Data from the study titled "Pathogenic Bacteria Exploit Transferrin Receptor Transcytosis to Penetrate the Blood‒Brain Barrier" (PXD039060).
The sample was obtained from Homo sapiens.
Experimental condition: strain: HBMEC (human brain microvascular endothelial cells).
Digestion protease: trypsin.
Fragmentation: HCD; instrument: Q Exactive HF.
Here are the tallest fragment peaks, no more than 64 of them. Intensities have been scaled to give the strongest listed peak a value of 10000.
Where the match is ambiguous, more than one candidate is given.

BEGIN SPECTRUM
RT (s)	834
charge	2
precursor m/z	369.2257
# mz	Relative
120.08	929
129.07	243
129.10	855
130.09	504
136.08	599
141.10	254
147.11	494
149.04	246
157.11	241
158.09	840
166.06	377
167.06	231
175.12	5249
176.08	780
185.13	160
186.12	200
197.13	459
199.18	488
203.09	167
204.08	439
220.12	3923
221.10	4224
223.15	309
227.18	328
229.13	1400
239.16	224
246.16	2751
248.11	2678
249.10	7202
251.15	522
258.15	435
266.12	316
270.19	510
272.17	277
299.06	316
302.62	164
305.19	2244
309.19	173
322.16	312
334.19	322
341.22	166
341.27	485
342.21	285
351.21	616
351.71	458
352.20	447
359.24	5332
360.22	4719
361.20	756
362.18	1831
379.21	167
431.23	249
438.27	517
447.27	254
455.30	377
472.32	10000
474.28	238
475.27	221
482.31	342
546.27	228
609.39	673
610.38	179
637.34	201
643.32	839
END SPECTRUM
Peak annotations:
b(2) 129.07
y(1)-H2O 157.11
y(1)-NH3 158.09
y(1) 175.12
internal-LA 185.13
internal-HL-CO 223.15
b(3)-H2O 248.11
internal-HL 251.15
b(3) 266.12
y(2)-H2O 270.19
y(5)²⁺ 305.19
y(3)-NH3 342.21
a(4) 351.21
y(3) 359.24
precursor-H2O²⁺ 360.22
b(4)-H2O 361.20
b(4) 379.21
y(4)-NH3 455.30
y(4) 472.32
y(5) 609.39
Peptide matches:
* GAHLALR | 0.60
* other | 0.40
Observed mass: 736.437 Da